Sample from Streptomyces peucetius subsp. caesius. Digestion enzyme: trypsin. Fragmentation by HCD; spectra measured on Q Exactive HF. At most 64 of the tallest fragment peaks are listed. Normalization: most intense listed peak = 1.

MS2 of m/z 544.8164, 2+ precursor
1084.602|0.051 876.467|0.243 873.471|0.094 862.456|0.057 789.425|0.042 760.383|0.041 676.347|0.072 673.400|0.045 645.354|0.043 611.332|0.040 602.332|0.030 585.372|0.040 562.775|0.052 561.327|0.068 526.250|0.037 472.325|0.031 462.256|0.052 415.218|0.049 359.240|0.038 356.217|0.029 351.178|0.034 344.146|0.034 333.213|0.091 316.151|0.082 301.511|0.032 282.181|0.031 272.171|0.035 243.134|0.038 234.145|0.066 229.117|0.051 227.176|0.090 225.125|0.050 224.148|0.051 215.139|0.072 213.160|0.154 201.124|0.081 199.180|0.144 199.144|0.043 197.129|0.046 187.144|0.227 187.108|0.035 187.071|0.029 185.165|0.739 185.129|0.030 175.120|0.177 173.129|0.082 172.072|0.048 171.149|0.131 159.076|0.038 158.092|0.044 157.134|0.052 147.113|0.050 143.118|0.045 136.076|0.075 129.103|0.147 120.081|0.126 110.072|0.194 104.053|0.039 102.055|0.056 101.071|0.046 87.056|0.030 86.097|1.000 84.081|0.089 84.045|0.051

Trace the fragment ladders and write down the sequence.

Precursor (2+) at m/z 544.8164: neutral mass 1087.618 Da.

We read the y series from the C-terminus, starting from water plus a proton (19.018):
y1 147.113: +128.095 = K
y2 234.145: +87.032 = S
y3 333.213: +99.068 = V
y4 462.256: +129.043 = E
y5 561.327: +99.071 = V
y6 676.347: +115.020 = D
y8 876.467: +200.120 = a gap that could be L/I + S, or T + V
The last y ion falls 212.16 short of MH+, which corresponds to a gap that could be L/I + V

Result: [gap 212.16][gap 200.120]DVEVSK, incomplete where a mass is shown.

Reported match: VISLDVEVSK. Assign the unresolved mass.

- VI: calculated 212.152, observed 212.16
- SL: calculated 200.116, observed 200.120
Total: 1087.612 Da calculated, 1087.618 Da from the precursor.

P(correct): 99%
Fragment matches: immonium L/I (86.10), a2+ (185.17), y8+ (876.47), b2+ (213.16), y1-H2O+ (129.10), y3+ (333.21), immonium K-NH3 (84.08), internal SLD (316.15), internal IS-CO (173.13), internal IS (201.12), y6+ (676.35), y5+ (561.33), y2+ (234.15), immonium E (102.06), y4+ (462.26), internal LD (229.12), immonium E-H2O (84.05), y1+ (147.11), internal SLDV (415.22), internal VS (187.11), internal DVE (344.15), b3-H2O+ (282.18)